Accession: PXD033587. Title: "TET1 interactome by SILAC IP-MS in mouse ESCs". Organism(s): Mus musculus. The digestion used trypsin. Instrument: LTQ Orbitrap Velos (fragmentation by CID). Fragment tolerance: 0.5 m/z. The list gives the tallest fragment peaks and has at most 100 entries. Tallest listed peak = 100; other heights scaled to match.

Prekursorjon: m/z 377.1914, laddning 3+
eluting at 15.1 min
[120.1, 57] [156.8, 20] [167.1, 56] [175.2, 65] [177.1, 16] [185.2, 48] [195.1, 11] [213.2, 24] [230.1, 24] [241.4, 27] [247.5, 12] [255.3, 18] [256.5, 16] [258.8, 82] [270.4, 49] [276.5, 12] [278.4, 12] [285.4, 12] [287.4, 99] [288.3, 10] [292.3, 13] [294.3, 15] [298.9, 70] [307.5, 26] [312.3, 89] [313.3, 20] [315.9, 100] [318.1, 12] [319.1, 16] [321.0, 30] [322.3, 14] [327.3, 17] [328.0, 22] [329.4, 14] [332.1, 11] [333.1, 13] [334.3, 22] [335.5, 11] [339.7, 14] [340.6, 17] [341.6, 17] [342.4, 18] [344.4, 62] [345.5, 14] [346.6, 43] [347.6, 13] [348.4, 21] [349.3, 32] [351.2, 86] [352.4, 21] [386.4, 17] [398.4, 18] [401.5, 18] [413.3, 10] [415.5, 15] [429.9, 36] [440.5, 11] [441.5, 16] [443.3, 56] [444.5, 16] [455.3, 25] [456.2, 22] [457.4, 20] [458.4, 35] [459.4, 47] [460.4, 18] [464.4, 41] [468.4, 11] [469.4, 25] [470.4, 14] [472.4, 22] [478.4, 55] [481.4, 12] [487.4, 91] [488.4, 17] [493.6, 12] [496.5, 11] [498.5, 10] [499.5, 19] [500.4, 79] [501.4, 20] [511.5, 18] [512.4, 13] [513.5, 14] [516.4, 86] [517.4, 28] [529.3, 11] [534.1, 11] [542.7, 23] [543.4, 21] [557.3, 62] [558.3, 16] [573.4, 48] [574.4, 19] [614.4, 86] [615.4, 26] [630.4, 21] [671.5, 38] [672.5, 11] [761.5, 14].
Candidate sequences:
- EQAGGGGGGGARR | probable
Modified residues: none; Formula: C42H72N20O17; Calculated monoisotopic mass: 1128.5384 Da; Precursor error: +12.3 ppm; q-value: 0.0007; Source protein: Inner nuclear membrane protein Man1 (Lemd3, Q9WU40); Protein positions: 148-160; Taxon: Mus musculus; Precursor neutral mass: 1128.552 Da
Marked peaks: 175.2 (y(1)); 270.4 (b(7)-H2O^2+); 287.4 (y(6)^2+); 298.9 (b(8)-H2O^2+); 315.9 (y(7)^2+); 329.4 (b(3)); 344.4 (y(8)^2+); 386.4 (b(4)); 401.5 (y(10)^2+); 443.3 (b(5)); 444.5 (b(5) M+1); 459.4 (y(4)); 460.4 (y(4) M+1); 478.4 (b(12)^2+); 500.4 (b(6)); 501.4 (b(6) M+1); 516.4 (y(5)); 517.4 (y(5) M+1); 557.3 (b(7)); 558.3 (b(7) M+1); 573.4 (y(6)); 574.4 (y(6) M+1); 614.4 (b(8)); 615.4 (b(8) M+1); 630.4 (y(7)); 671.5 (b(9)); 672.5 (b(9) M+1)